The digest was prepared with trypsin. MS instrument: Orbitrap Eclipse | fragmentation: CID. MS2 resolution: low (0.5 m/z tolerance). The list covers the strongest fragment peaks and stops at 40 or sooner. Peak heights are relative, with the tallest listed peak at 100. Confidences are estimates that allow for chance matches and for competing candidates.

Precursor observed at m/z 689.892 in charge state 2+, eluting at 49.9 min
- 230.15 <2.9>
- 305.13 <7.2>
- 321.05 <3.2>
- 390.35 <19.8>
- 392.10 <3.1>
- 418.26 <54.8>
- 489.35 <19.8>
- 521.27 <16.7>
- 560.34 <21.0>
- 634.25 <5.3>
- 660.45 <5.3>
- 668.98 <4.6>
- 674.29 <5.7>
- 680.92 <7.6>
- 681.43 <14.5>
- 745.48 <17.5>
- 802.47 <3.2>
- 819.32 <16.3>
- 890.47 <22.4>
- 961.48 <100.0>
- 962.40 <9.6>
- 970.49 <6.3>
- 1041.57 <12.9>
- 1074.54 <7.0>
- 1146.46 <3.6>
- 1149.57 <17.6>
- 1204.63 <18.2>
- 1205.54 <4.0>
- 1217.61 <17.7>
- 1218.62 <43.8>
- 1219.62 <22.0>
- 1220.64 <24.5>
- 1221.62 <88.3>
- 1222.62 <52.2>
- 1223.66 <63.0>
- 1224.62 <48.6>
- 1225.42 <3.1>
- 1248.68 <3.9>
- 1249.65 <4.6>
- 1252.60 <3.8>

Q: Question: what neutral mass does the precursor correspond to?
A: 1377.769 Da, which is the difference m/z − 1.00728 multiplied by 2.

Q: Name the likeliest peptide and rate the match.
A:
1) [TMTpro]-IAAQGPQAYR [99%]

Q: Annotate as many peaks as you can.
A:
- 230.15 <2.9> [unassigned]
- 305.13 <7.2> [unassigned]
- 321.05 <3.2> [y2-NH3]
- 390.35 <19.8> [a1]
- 392.10 <3.1> [y3-NH3]
- 418.26 <54.8> [b1]
- 489.35 <19.8> [b2]
- 521.27 <16.7> [unassigned]
- 560.34 <21.0> [b3]
- 634.25 <5.3> [y5]
- 660.45 <5.3> [a4]
- 668.98 <4.6> [unassigned]
- 674.29 <5.7> [y6-NH3]
- 680.92 <7.6> [precursor-H2O++]
- 681.43 <14.5> [unassigned]
- 745.48 <17.5> [b5]
- 802.47 <3.2> [y7-NH3]
- 819.32 <16.3> [y7]
- 890.47 <22.4> [y8]
- 961.48 <100.0> [y9]
- 962.40 <9.6> [y9 M+1]
- 970.49 <6.3> [b7]
- 1041.57 <12.9> [b8]
- 1074.54 <7.0> [unassigned]
- 1146.46 <3.6> [unassigned]
- 1149.57 <17.6> [unassigned]
- 1204.63 <18.2> [b9]
- 1205.54 <4.0> [b9 M+1]
- 1217.61 <17.7> [unassigned]
- 1218.62 <43.8> [unassigned]
- 1219.62 <22.0> [unassigned]
- 1220.64 <24.5> [unassigned]
- 1221.62 <88.3> [unassigned]
- 1222.62 <52.2> [unassigned]
- 1223.66 <63.0> [unassigned]
- 1224.62 <48.6> [unassigned]
- 1225.42 <3.1> [unassigned]
- 1248.68 <3.9> [unassigned]
- 1249.65 <4.6> [unassigned]
- 1252.60 <3.8> [unassigned]

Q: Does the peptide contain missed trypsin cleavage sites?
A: None present.